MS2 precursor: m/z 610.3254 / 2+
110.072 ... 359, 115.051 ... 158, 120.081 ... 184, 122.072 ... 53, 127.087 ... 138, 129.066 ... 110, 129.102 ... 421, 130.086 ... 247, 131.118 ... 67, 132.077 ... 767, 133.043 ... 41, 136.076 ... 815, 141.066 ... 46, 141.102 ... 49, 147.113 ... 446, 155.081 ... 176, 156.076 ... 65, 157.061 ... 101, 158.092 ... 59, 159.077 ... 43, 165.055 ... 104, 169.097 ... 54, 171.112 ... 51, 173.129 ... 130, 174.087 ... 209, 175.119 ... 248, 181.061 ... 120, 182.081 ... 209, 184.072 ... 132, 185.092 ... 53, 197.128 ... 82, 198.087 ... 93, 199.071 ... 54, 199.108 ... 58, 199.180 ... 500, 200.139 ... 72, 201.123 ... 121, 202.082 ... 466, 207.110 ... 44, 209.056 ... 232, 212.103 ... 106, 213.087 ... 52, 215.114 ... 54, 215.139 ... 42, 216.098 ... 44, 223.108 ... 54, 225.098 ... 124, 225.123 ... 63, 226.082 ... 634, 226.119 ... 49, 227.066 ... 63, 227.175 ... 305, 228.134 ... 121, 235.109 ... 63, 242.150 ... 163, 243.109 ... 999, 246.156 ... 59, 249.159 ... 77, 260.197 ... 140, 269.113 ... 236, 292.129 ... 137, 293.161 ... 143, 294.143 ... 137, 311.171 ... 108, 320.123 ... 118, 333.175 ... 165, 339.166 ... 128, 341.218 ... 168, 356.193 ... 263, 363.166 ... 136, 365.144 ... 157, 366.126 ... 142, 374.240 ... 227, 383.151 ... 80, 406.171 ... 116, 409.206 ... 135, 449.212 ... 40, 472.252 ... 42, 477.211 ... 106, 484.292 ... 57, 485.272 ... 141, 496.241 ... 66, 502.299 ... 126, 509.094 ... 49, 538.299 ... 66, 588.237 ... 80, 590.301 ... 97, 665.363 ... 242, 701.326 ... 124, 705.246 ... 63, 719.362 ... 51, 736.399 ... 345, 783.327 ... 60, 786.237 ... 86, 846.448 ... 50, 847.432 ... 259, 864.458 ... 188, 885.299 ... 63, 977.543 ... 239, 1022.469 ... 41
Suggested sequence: NQLQAYQNIK [0.99]
Modifications: none; Molecular formula: C53H86N16O17; Share of listed intensity explained: 41%; Bond coverage: 8 of 9; Measured neutral mass: 1218.636 Da
Assignments: y1-H2O+ at 129.102 | y1-NH3+ at 130.086 | imm Y at 136.076 | y1+ at 147.113 | a2+ at 215.114 | b2-H2O+ at 225.098 | b2-NH3+ at 226.082 | b2+ at 243.109 | y2+ at 260.197 | b3-NH3+ at 339.166 | b3+ at 356.193 | int(QAY) at 363.166 | y3+ at 374.240 | int(YQN) at 406.171 | int(AYQN) at 477.211 | y4-H2O+ at 484.292 | y4-NH3+ at 485.272 | y4+ at 502.299 | y5+ at 665.363 | b6-NH3+ at 701.326 | y6+ at 736.399 | y7-NH3+ at 847.432 | y7+ at 864.458 | y8+ at 977.543

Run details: Species in the dataset: Spodoptera frugiperda and Trichoplusia ni. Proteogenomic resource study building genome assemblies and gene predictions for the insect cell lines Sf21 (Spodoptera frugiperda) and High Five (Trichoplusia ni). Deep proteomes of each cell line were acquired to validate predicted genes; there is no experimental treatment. Conditions of this sample: strain: Sf21; material: cells; extract: tryptic peptides, high pH reversed-phase prefractionated; method: MaxQuant Andromeda peak list, HCD FTMS. Proteins were cut into peptides with trypsin. Note that fragments of known charge are reported as if singly charged.